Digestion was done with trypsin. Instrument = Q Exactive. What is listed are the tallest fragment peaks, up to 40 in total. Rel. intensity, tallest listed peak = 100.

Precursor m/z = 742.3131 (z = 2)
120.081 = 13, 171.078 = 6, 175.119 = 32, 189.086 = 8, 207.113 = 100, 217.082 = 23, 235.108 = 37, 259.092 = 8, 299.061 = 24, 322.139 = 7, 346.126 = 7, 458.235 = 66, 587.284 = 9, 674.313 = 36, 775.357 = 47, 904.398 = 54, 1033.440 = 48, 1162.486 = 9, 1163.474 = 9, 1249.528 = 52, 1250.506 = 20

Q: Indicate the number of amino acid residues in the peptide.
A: 13 residues.

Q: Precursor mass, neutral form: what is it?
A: Using (m/z − 1.00728) × 2, the mass is 1482.612 Da.

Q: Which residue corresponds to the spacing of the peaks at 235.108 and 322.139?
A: The gap amounts to 87.031; the matching residue is serine (S) at residue mass 87.032.

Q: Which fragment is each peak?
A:
y1+: 175.119
y4+: 458.235
y5+: 587.284
y6+: 674.313
y7+: 775.357
y8+: 904.398
y9+: 1033.440
y10+: 1162.486
y11+: 1249.528
b2+: 235.108
b3+: 322.139
a2+: 207.113
int(TS-H2O): 171.078
int(TS): 189.086
int(SE): 217.082
int(EE): 259.092
int(SEE): 346.126
immonium F: 120.081

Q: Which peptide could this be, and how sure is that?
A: SFSEEETSEPADR, 0.99

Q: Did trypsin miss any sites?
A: Missed sites: 0.

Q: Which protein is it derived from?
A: Cyanobacterial aminoacyl-tRNA synthetase CAAD domain-containing protein (A0A3Q7G2R4), residues 71 to 83.

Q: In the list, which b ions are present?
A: b2 and b3.

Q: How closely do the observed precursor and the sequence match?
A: Calculated m/z 742.3128 implies an error of +0.4 ppm.